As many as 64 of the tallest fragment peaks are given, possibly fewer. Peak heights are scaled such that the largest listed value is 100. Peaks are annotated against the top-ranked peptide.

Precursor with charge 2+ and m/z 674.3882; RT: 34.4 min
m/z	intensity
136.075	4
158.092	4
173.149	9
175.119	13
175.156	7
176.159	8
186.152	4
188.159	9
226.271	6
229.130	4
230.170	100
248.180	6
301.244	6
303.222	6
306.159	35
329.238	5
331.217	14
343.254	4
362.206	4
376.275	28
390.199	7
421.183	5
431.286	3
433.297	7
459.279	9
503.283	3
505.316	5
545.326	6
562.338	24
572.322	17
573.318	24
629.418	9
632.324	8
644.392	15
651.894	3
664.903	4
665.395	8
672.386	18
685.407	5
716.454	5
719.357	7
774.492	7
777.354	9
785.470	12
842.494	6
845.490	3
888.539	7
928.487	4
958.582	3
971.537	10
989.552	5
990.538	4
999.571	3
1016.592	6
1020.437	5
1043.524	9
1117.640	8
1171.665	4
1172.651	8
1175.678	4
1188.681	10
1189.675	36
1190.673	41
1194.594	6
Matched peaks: 230.170 intact tag | 362.206 a1 | 376.275 y1 | 390.199 b1 | 433.297 y2 | 503.283 b2 | 629.418 y4 | 632.324 b3 | 716.454 y5 | 719.357 b4 | 845.490 y6 | 958.582 y7
ID: (+229.16)-C(+57.02)LESPVGK(+229.16) (prob. 0.90)
Molecular formula: C53[13C]8H104N12[15N]2O17S
Precursor error: -1.1 ppm
Intensity explained: 27%
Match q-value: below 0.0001
Measured neutral mass: 1346.762 Da
Order not shown by the fragments: P5-V6

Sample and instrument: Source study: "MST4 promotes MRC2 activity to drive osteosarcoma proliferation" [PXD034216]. Sample: Homo sapiens. Recorded for this sample: strain: SaOS-2; material: osteosarcoma cells; tmt mix: MST4 overexpression and empty vector control, three replicates each. The proteins underwent trypsin digestion. Note that the data were acquired on Orbitrap Fusion with HCD fragmentation.